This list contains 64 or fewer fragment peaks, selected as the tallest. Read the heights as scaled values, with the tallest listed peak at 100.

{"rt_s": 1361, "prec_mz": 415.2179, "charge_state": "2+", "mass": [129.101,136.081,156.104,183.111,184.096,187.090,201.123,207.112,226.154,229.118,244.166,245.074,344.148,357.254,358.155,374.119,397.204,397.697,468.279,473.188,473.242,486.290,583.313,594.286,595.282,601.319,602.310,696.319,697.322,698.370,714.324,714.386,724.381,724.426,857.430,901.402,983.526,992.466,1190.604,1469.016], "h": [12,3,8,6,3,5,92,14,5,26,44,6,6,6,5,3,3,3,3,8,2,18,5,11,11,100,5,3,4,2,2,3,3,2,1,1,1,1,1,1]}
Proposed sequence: DIDELPK
How sure: 0.95
Precursor error: -2.0 ppm
Explained intensity: 73%
Bond coverage: 4 of 6
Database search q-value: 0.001
Protein match: Acetate/butyrate--CoA ligase AAE7, peroxisomal isoform X1 (LOC101508595, A0A1S2YQ35)
Organism: Cicer arietinum
Measured neutral mass: 828.421 Da
Residues the ladder does not order: D1-I2, P6-K7
Identified fragments: y1-H2O 129.101 | a2 201.123 | y2-H2O 226.154 | b2 229.118 | y2 244.166 | b3 344.148 | y4-H2O 468.279 | b4 473.188 | y4 486.290 | y5-H2O 583.313 | y5 601.319

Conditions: The material is from Cicer arietinum. Digestion enzyme: trypsin. Data acquired on TripleTOF 6600.